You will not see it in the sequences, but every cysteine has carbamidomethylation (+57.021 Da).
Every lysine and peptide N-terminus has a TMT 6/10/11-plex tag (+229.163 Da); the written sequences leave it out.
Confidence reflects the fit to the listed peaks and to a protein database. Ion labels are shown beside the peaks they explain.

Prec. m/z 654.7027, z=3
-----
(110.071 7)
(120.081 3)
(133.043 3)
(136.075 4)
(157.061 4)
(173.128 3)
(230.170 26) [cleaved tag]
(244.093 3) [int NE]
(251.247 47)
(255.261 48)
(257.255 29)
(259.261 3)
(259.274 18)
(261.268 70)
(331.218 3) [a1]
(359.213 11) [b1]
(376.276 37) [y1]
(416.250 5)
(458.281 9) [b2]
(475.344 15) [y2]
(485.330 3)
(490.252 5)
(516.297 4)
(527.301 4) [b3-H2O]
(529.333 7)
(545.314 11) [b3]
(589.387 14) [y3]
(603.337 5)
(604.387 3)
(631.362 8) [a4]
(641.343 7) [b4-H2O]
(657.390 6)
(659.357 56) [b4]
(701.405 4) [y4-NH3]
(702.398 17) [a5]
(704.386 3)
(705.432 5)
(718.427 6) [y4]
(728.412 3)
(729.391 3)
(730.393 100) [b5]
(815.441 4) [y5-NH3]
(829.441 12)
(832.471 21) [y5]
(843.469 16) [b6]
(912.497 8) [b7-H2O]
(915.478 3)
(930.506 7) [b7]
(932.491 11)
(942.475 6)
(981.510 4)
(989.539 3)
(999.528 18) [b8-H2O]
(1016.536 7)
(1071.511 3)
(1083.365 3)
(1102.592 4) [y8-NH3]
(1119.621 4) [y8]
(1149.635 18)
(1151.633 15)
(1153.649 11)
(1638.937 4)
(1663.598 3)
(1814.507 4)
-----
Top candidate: EVSNAISSINENVK (0.99)
Monoisotopic mass: 1961.0835 Da
Mass error: +1.4 ppm
Matched intensity: 51%
Backbone bonds with an ion: 12 of 13
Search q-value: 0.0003
Species: Mytilus galloprovincialis
Precursor neutral mass: 1961.086 Da

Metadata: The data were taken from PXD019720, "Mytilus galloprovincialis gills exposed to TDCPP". The specimen is from Mytilus galloprovincialis. Recorded for this sample: run type: fraction series; material: gills; mixed conditions: control, solvent control (acetone) and TDCPP 10 µg/L at 7 and 28 days; extract: high pH reversed-phase peptide fraction; fraction: fraction 4. Digest: trypsin. The measurements were made on LTQ Orbitrap Elite.